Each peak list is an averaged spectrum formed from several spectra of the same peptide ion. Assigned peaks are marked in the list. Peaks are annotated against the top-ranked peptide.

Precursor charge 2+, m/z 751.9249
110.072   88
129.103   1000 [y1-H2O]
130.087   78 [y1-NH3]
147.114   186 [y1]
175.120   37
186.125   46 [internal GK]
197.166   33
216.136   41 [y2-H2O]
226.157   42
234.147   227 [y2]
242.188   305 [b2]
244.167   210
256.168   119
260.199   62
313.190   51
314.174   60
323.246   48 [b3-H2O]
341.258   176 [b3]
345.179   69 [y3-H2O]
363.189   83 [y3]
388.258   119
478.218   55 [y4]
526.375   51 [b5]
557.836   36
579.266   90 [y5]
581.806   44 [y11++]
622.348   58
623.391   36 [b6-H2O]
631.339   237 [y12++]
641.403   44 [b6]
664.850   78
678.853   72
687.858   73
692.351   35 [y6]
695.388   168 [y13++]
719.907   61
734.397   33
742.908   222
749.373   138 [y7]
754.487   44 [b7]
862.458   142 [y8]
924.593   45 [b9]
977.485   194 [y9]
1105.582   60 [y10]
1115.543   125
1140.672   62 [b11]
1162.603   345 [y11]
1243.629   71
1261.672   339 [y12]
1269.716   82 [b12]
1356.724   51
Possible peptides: {"LKVGKDLGLTDESK": "99%"}
Modifications: none
Backbone bonds with an ion: 13 of 13
Source protein: Aspartate--tRNA ligase (aspS, P21889)
Taxon: Escherichia coli

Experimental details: The biological source of the sample is Escherichia coli. MS2 fragmentation method: HCD.